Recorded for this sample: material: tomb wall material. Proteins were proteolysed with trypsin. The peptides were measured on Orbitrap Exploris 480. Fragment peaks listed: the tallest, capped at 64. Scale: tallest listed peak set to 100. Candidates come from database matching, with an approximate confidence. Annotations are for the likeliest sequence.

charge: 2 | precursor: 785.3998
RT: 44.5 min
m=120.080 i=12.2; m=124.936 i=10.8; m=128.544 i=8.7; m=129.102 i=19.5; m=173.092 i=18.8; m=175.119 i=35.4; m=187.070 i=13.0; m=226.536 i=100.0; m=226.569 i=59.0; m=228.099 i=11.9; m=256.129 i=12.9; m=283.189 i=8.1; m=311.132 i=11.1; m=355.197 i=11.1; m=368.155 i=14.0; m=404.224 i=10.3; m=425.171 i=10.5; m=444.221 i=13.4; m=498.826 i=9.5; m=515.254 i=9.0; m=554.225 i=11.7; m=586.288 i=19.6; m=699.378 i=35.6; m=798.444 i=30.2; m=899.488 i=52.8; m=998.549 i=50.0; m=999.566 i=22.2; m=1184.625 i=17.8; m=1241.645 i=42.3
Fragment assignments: 175.119 is y1 +R, 444.221 is y4 +GPD, 515.254 is y5 +A, 586.288 is y6 +A, 699.378 is y7 +L, 798.444 is y8 +V, 899.488 is y9 +T, 998.549 is y10 +V, 1184.625 is y12 +GE, 1241.645 is y13 +G, 311.132 is b3-H2O, 368.155 is b4-H2O, 425.171 is b5-H2O, 554.225 is b6-H2O, 173.092 is a2, 187.070 is internal GE
Match: EAQGGEVTVLAAGPDR
Certainty: near certain
Other contenders: none close
Error: +3.6 ppm
Cleavages seen: 10 of 15
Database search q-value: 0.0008
Residues the ladder does not order: E1-Q3, G5-E6, G13-D15